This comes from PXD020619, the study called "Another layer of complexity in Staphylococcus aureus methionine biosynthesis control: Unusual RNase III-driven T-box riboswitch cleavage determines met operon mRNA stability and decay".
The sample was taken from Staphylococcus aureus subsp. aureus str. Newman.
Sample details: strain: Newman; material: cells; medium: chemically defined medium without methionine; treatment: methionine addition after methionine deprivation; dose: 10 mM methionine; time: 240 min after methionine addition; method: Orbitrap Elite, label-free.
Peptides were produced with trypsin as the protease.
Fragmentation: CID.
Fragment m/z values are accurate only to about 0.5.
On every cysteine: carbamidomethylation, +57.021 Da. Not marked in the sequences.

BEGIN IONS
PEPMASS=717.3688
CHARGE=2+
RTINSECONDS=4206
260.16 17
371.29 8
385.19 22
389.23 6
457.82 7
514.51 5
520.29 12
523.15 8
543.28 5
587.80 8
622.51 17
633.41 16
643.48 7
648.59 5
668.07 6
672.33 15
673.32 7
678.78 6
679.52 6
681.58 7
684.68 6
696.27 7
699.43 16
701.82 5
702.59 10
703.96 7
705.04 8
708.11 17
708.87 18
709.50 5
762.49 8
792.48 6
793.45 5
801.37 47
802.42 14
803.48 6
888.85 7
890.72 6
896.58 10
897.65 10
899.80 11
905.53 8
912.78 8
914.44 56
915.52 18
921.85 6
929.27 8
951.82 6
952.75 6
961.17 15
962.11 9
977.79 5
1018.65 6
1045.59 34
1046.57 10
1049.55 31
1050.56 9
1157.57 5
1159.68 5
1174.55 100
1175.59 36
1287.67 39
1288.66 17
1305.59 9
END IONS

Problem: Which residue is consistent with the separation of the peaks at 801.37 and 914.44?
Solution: Here the gap is 113.07, a match for leucine or isoleucine (L/I) with its residue mass of 113.08.

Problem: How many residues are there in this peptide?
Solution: 12 residues long.

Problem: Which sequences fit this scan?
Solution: RIDSAEEIMELK (high)

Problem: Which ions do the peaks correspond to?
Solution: 1174.55 b_10+ | 914.44 b_8+ | 801.37 b_7+ | 1287.67 b_11+ | 1175.59 b_10+ isotope | 1045.59 b_9+ | 1049.55 y_9+ | 385.19 b_3+ | 915.52 b_8+ isotope | 1288.66 b_11+ isotope | 260.16 y_2+ | 633.41 y_5+ | 672.33 b_6+ | 802.42 b_7+ isotope | 520.29 y_4+ | 1046.57 b_9+ isotope | 1050.56 y_9+ isotope | 371.29 y_3-H2O+ | 587.80 b_10++ | 762.49 y_6+ | 673.32 b_6+ isotope | 389.23 y_3+ | 1157.57 b_10-NH3+ | 543.28 b_5+

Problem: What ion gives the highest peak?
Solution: For m/z 1174.55, the assignment is b_10+: the first 10 residues (RIDSAEEIME), charge 1+.

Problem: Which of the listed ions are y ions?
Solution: y2, y3, y4, y5, y6 and y9.

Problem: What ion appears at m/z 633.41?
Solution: The identity of the m/z 633.41 peak is y_5+: the last 5 residues (IMELK), charge 1+.

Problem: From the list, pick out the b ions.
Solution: b3, b5, b6, b7, b8, b9, b10 and b11.